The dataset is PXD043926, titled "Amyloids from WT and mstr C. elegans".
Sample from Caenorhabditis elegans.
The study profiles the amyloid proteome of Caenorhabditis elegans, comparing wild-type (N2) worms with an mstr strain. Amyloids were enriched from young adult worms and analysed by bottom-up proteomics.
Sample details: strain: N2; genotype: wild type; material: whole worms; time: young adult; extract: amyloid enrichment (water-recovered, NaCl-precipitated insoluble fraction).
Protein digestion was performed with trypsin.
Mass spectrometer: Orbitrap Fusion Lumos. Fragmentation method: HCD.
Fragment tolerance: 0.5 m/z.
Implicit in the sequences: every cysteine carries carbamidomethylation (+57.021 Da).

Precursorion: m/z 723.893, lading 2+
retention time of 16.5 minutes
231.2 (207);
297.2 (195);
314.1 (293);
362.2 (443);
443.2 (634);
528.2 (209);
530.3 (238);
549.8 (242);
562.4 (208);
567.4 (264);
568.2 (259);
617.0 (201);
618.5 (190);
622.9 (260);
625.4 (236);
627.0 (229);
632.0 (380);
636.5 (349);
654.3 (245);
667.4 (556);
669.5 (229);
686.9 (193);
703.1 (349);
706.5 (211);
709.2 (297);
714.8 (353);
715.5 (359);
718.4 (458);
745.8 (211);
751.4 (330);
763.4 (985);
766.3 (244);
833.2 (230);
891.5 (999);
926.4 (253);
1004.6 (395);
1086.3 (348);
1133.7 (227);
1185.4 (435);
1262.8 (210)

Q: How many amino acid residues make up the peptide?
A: 13 residues in total.

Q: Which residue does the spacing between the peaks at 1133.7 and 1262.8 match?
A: Peak-to-peak difference 129.1; matches glutamate (E), residue mass 129.0.

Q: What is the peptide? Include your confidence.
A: LAEELKSNSLSQK (0.99)

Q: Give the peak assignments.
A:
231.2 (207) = unknown;
297.2 (195) = b3-17;
314.1 (293) = b3;
362.2 (443) = y3;
443.2 (634) = b4;
528.2 (209) = a5;
530.3 (238) = unknown;
549.8 (242) = unknown;
562.4 (208) = y5;
567.4 (264) = y10^2;
568.2 (259) = unknown;
617.0 (201) = unknown;
618.5 (190) = unknown;
622.9 (260) = y11-18^2;
625.4 (236) = unknown;
627.0 (229) = unknown;
632.0 (380) = y11^2;
636.5 (349) = unknown;
654.3 (245) = unknown;
667.4 (556) = y12^2 or b6-17;
669.5 (229) = unknown;
686.9 (193) = unknown;
703.1 (349) = unknown;
706.5 (211) = unknown;
709.2 (297) = unknown;
714.8 (353) = p-18^2;
715.5 (359) = unknown;
718.4 (458) = unknown;
745.8 (211) = unknown;
751.4 (330) = unknown;
763.4 (985) = y7;
766.3 (244) = unknown;
833.2 (230) = unknown;
891.5 (999) = y8;
926.4 (253) = unknown;
1004.6 (395) = y9;
1086.3 (348) = unknown;
1133.7 (227) = y10;
1185.4 (435) = unknown;
1262.8 (210) = y11

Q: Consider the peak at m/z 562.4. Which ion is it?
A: The m/z 562.4 peak is y5, meaning the last 5 residues (SLSQK), charge 1+.